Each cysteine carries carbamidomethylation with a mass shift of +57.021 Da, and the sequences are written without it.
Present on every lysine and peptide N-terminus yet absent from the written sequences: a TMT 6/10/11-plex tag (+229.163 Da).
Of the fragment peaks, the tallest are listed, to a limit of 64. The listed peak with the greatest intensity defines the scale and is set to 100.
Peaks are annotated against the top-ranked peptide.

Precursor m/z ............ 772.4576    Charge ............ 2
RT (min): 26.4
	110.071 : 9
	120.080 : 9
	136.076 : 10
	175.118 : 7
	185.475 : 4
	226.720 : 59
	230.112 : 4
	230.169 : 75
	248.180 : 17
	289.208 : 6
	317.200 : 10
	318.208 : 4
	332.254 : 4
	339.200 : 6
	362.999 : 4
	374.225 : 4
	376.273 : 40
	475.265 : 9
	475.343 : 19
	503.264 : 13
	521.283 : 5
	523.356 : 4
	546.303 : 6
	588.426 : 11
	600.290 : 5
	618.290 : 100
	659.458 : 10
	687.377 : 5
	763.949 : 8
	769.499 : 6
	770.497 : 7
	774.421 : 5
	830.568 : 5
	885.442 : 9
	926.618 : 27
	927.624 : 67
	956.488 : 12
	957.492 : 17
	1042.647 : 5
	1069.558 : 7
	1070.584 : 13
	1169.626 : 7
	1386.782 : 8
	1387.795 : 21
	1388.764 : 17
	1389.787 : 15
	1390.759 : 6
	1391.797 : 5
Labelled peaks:
ion	m/z
y1	376.273
y2	475.343
y3	588.426
y4	659.458
y7	926.618
b1	317.200
b2	374.225
b3	503.264
b4	618.290
b7	885.442
b8	956.488
b9	1069.558
a1	289.208
a3	475.265
precursor-NH3++	763.949
internal-PGLA	339.200
cleaved tag	230.169
b1 13C	318.208
Putative IDs:
1. SGEDPGLALVK (99%)
Modifications: only the fixed ones
Calculated monoisotopic mass: 1542.9023 Da
Error: -1.1 ppm
Intensity explained: 51%
Cleavages seen: 8 of 10
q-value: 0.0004
Precursor neutral mass: 1542.901 Da
Residues the ladder does not order: P5-L7

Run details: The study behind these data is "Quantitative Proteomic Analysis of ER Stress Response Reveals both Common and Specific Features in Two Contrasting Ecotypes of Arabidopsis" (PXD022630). Species of origin: Arabidopsis thaliana. Sample conditions: material: whole seedlings. Enzyme: trypsin. Mass spectrometer: Q Exactive. Fragmentation method: HCD.